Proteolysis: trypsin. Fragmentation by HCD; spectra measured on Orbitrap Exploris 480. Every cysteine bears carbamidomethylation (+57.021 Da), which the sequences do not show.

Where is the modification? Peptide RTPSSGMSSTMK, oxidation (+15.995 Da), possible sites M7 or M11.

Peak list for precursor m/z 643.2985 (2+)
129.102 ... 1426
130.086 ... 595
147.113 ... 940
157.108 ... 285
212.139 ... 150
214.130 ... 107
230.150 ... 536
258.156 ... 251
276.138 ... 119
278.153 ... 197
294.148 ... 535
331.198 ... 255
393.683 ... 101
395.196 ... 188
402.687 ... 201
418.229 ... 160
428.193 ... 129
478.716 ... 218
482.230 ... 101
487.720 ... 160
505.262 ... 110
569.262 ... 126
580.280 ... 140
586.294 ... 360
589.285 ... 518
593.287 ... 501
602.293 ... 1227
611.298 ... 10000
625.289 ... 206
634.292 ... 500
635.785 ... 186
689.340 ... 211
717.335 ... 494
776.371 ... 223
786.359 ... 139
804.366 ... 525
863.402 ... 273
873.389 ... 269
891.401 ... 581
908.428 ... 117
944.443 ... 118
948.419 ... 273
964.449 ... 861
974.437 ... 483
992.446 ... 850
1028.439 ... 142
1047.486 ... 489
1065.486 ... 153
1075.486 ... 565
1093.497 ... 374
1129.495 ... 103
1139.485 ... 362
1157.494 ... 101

The residue carrying it is M11: RTPSSGMSSTM[Oxidation]K. Fits M11, not M7: y2 at 294.148, b9 at 891.401 and b10 at 992.446.

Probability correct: 99%
Annotated peaks: 611.298 parent-CH4SO²⁺, 129.102 y1-H2O, 147.113 y1, 964.449 a10, 992.446 b10, 130.086 y1-NH3, 891.401 b9, 1075.486 b11-CH4SO, 230.150 y2-CH4SO, 294.148 y2, 804.366 b8, 634.292 parent-H2O²⁺, 717.335 b7, 974.437 b10-H2O, 1139.485 b11, 586.294 b6, 863.402 a9, 873.389 b9-H2O, 331.198 y3-CH4SO, 258.156 b2, 776.371 a8, 689.340 a7, 402.687 b8²⁺, 395.196 y3, 418.229 y4-CH4SO, 487.720 b10-H2O²⁺, 1065.486 y11-CH4SO, 1028.439 y10, 786.359 b8-H2O, 569.262 y5, 276.138 y2-H2O, 505.262 y5-CH4SO, 1129.495 y11, 393.683 b8-H2O²⁺, 482.230 y4